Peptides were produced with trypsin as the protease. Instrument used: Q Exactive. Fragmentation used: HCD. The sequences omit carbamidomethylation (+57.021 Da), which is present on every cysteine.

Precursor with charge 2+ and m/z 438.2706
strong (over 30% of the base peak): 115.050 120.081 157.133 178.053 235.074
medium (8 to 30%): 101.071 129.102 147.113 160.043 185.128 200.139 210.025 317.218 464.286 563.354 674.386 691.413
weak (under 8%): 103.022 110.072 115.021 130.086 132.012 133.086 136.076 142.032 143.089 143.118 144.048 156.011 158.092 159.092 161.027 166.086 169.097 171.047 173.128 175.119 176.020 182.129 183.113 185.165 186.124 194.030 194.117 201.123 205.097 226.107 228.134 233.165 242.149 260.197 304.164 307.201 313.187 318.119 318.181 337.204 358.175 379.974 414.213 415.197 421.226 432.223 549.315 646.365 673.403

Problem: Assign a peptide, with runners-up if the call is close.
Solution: ALQVFGLK
Match confidence: 0.99

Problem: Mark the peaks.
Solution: imm. Q 101.071 | imm. F 120.081 | y1-H2O 129.102 | y1-NH3 130.086 | y1 147.113 | a2 157.133 | b2 185.128 | y2 260.197 | internal VFG 304.164 | b3 313.187 | y3 317.218 | internal FGL 318.181 | internal QVFG 432.223 | y4 464.286 | y5 563.354 | y6-NH3 674.386 | y6 691.413